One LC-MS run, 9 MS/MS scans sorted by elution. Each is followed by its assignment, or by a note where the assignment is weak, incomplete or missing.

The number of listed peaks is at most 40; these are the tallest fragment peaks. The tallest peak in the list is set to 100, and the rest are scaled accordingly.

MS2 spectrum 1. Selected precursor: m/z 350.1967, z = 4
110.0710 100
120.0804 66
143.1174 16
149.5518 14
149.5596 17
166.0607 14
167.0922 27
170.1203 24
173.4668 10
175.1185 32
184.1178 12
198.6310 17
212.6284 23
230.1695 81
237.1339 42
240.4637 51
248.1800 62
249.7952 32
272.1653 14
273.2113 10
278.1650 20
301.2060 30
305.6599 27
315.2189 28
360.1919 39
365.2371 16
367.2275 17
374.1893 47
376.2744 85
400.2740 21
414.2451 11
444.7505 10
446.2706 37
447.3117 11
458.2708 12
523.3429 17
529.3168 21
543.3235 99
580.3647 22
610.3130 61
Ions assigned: [(376.2744, "y1"), (523.3429, "y2"), (580.3647, "y3"), (367.2275, "b1"), (184.1178, "b1++"), (610.3130, "b3"), (305.6599, "b3++"), (374.1893, "b4++"), (249.7952, "b4+++"), (110.0710, "imm(H)"), (120.0804, "imm(F)"), (230.1695, "tag ion")]
Top hit: (+229.16)-HAD(+57.02)HAGFK(+229.16)
Reliability: 55%
Other candidates: (+229.16)-H(+57.02)ADHAGFK(+229.16), probability 10%
Too few site-determining ions to place the modification firmly.

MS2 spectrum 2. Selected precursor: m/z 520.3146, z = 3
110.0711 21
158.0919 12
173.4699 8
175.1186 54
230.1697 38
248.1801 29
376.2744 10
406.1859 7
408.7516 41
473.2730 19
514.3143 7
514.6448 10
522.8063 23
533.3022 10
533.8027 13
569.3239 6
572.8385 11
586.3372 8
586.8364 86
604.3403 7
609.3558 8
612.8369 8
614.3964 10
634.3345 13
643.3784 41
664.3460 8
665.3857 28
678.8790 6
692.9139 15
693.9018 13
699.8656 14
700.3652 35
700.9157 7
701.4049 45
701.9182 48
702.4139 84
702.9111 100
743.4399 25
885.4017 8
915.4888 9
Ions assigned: [(175.1186, "y1"), (614.3964, "y5"), (743.4399, "y6"), (915.4888, "y7"), (408.7516, "b3++"), (473.2730, "b4++"), (522.8063, "b5++"), (586.8364, "b6++"), (643.3784, "b7++"), (692.9139, "b8++"), (158.0919, "y1-NH3"), (514.3143, "prec-H2O+++"), (230.1697, "tag ion"), (514.6448, "prec-H2O+++ isotope")]
Top hit: (+229.16)-K(+229.16)GD(+57.02)EVQIVR
Reliability: 90%

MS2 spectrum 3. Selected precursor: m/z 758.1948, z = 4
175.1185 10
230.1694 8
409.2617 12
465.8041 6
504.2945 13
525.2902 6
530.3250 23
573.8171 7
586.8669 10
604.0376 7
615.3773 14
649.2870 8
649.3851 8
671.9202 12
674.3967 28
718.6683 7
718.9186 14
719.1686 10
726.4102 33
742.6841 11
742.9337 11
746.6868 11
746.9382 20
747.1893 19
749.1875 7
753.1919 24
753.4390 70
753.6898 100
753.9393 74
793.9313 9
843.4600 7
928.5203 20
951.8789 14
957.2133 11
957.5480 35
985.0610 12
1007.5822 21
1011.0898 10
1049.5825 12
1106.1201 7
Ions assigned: [(175.1185, "y1"), (1007.5822, "y7"), (504.2945, "y7++"), (793.9313, "y13++"), (843.4600, "y14++"), (928.5203, "y16++"), (985.0610, "y17++"), (1049.5825, "y18++"), (1106.1201, "y19++"), (409.2617, "b3++"), (465.8041, "b4++"), (530.3250, "b5++"), (586.8669, "b6++"), (615.3773, "b7++"), (671.9202, "b8++"), (1011.0898, "b15++"), (674.3967, "b15+++"), (951.8789, "b21+++"), (753.1919, "prec-H2O++++"), (753.4390, "prec-NH3++++"), (230.1694, "tag ion"), (753.6898, "prec-NH3++++ isotope"), (753.9393, "prec-NH3++++ 2nd isotope")]
Top hit: (+229.16)-K(+229.16)TEIEIGIVGGPRPDGK(+229.16)PGTYR via the M+2 peak
Reliability: 90%

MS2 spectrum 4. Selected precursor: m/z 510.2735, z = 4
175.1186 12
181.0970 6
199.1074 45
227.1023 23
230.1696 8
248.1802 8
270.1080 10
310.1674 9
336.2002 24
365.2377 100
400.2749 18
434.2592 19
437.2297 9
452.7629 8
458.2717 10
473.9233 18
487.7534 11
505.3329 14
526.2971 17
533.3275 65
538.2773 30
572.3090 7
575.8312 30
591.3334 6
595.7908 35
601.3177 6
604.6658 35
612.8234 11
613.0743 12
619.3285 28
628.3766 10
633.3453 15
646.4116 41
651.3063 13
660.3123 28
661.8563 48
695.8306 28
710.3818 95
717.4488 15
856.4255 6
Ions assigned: [(175.1186, "y1"), (458.2717, "y4"), (336.2002, "y6++"), (437.2297, "y8++"), (487.7534, "y9++"), (538.2773, "y10++"), (595.7908, "y11++"), (660.3123, "y12++"), (695.8306, "y13++"), (434.2592, "b2"), (533.3275, "b3"), (646.4116, "b4"), (717.4488, "b5"), (856.4255, "y8-NH3"), (651.3063, "y12-H2O++"), (505.3329, "a3"), (230.1696, "tag ion")]
Top hit: (+229.16)-FGVLAEDTTSDGRPSVR via the M+2 peak
Reliability: 99%

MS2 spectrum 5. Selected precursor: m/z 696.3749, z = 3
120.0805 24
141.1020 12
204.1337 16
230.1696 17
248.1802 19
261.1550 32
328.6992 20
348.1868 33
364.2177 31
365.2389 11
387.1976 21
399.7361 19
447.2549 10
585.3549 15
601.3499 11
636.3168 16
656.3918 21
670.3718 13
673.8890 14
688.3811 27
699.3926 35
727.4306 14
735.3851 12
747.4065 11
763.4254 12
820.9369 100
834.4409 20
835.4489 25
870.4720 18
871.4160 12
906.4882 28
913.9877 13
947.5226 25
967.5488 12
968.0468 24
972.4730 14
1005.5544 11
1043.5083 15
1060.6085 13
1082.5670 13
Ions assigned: [(1082.5670, "y7"), (601.3499, "b4"), (688.3811, "b5"), (835.4489, "b6"), (906.4882, "b7"), (1005.5544, "b8"), (670.3718, "b5-H2O"), (120.0805, "imm(F)"), (230.1696, "tag ion")]
Top hit: (+229.16)-GINSSFAVYQD(+57.02)VSGK(+229.16)
Reliability: 35%

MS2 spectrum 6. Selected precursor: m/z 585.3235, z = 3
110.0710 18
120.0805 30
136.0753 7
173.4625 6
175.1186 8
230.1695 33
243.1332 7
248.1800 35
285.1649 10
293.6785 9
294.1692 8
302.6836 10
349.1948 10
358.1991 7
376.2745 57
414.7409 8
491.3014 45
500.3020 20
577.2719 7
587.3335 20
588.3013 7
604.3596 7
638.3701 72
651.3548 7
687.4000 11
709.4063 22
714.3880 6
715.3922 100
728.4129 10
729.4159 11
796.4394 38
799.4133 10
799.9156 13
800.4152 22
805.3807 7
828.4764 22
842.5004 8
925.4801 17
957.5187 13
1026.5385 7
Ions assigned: [(376.2745, "y1"), (491.3014, "y2"), (638.3701, "y3"), (709.4063, "y4"), (796.4394, "y5"), (925.4801, "y6"), (500.3020, "b3"), (587.3335, "b4"), (715.3922, "b5"), (828.4764, "b6"), (957.5187, "b7"), (1026.5385, "b8-H2O"), (687.4000, "a5"), (243.1332, "int LE"), (120.0805, "imm(F)"), (230.1695, "tag ion")]
Top hit: (+229.16)-VGNSQLESAFDK(+229.16) via the M+1 peak
Reliability: 99%

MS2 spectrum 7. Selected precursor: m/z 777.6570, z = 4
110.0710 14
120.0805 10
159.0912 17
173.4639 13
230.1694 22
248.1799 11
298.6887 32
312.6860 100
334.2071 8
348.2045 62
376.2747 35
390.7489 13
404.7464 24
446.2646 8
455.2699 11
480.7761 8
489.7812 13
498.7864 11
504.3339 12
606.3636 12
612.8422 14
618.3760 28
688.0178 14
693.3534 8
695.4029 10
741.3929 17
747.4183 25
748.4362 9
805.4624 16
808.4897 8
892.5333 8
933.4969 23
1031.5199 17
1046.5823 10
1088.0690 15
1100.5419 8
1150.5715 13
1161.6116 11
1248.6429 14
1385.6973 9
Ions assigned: [(376.2747, "y1"), (504.3339, "y2"), (618.3760, "y3"), (747.4183, "y4"), (933.4969, "y5"), (1046.5823, "y6"), (1161.6116, "y7"), (1248.6429, "y8"), (1385.6973, "y9"), (693.3534, "y9++"), (1150.5715, "y17++"), (312.6860, "b3++"), (695.4029, "b4"), (348.2045, "b4++"), (808.4897, "b5"), (404.7464, "b5++"), (455.2699, "b6++"), (498.7864, "b7++"), (612.8422, "b9++"), (741.3929, "b11++"), (1031.5199, "b16++"), (688.0178, "b16+++"), (1088.0690, "b17++"), (446.2646, "b6-H2O++"), (489.7812, "b7-H2O++"), (110.0710, "imm(H)"), (159.0912, "imm(W)"), (230.1694, "tag ion")]
Top hit: (+229.16)-LSH(+57.02)AITSLDEQLQHSDLWENQK(+229.16)
Reliability: 70%

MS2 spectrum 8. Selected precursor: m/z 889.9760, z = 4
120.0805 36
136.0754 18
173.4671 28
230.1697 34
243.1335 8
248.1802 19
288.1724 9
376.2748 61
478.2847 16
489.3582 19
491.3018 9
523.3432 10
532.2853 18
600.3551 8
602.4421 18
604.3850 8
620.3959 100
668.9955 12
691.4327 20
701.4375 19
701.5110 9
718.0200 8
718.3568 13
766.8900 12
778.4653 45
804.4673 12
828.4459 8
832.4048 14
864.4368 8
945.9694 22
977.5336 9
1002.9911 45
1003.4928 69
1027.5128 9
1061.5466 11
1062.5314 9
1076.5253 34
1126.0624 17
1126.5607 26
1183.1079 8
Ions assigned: [(376.2748, "y1"), (523.3432, "y2"), (620.3959, "y3"), (691.4327, "y4"), (778.4653, "y5"), (478.2847, "b2"), (766.8900, "b12++"), (832.4048, "b13++"), (945.9694, "b15++"), (1002.9911, "b16++"), (1076.5253, "b17++"), (1126.0624, "b18++"), (1061.5466, "y17-NH3++"), (243.1335, "int LE"), (120.0805, "imm(F)"), (230.1697, "tag ion"), (1003.4928, "b16++ isotope"), (1126.5607, "b18++ isotope")]
Top hit: (+229.16)-FTPPPPNATQHDMINNFVLEATISAPFK(+229.16) via the M+1 peak
Reliability: 90%

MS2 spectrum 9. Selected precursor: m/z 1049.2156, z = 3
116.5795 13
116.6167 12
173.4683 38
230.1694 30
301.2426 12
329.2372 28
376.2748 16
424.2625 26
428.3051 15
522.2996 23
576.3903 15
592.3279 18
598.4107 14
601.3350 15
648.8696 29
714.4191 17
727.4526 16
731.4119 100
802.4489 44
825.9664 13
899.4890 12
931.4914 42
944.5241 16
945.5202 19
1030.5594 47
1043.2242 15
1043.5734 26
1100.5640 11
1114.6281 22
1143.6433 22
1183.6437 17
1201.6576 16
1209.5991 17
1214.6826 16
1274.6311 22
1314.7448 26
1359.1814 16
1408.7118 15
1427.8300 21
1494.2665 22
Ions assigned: [(376.2748, "y1"), (576.3903, "y3"), (424.2625, "y5++"), (1100.5640, "y17++"), (1209.5991, "y19++"), (1359.1814, "y22++"), (1408.7118, "y23++"), (329.2372, "b1"), (428.3051, "b2"), (598.4107, "b4"), (727.4526, "b5"), (945.5202, "b7"), (944.5241, "y6-H2O"), (301.2426, "a1"), (230.1694, "tag ion")]
Top hit: (+229.16)-VVGLESMAEEFGVTVEYLDRDLSK(+229.16) via the M+1 peak
Reliability: 90%

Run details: Species: Thermochaetoides thermophila. Experimental condition: strain: CGMCC 3.17990; material: mycelium; medium: CCM medium; time: 3 days growth; temperature: 30, 50 and 55 °C mixed in one TMT set; fraction: 18. Enzyme used for proteolysis: trypsin. Fragmentation: HCD; instrument: Q Exactive Plus.